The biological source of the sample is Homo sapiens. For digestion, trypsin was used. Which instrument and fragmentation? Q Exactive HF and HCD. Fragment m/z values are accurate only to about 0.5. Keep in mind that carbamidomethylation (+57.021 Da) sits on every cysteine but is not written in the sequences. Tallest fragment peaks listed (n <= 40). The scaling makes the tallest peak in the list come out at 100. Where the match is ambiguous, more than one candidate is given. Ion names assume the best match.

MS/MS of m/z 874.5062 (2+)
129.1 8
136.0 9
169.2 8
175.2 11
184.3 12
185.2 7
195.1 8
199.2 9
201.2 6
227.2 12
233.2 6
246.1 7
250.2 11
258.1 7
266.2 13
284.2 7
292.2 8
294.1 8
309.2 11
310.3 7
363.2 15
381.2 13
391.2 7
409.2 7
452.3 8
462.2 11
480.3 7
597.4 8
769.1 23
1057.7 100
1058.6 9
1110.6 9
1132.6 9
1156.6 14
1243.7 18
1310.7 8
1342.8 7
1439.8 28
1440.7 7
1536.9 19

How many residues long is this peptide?
Residues: 16.

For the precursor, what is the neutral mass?
A neutral mass of 1746.998 Da follows from (m/z − 1.00728) × 2.

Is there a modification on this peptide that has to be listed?
No reportable modification.

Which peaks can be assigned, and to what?
ion	m/z
y(1)	175.2
y(5)	597.4
y(9)	1057.7
y(10)	1156.6
y(11)	1243.7
y(12)	1342.8
y(13)	1439.8
y(14)	1536.9
y(14) 2+	769.1
b(3)	309.2
b(2)-NH3	195.1
b(3)-NH3	292.2
a(2)	184.3
imm(Y)	136.0
y(9) iso1	1058.6
y(13) iso1	1440.7

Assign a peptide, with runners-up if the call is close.
NPPPVSVPYLSPLVLR
Confidence: 0.99
Alternative assignments: none close